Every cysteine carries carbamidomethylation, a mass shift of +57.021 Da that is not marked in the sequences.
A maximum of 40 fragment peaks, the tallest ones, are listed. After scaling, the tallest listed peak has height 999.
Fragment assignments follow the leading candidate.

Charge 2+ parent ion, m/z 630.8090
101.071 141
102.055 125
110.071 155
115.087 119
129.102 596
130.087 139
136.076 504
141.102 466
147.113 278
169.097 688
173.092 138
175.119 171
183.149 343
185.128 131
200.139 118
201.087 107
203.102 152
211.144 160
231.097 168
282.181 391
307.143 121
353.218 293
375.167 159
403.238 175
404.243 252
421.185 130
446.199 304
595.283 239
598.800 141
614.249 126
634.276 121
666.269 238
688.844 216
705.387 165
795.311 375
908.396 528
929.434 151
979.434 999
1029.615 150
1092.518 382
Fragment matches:
mz,ion
102.055,immonium E
129.102,y1-H2O+
130.087,y1-NH3+
141.102,a2+
147.113,y1+
169.097,b2+
183.149,internal PI-CO
185.128,internal IA
211.144,internal PI
282.181,b3+
307.143,y2+
353.218,b4+
421.185,y3+
595.283,y10++
666.269,y5+
795.311,y6+
908.396,y7+
979.434,y8+
1092.518,y9+
Ranked matches: {"APIALENMNCK": 0.99}
Modified residues: only the fixed ones
Theoretical neutral mass: 1259.6002 Da
Bonds covered: 9 of 10
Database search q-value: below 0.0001
Observed mass: 1259.603 Da

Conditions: The peptides come from proteins digested with trypsin. Mass spectrometer: Orbitrap Exploris 480. Fragmentation method: HCD.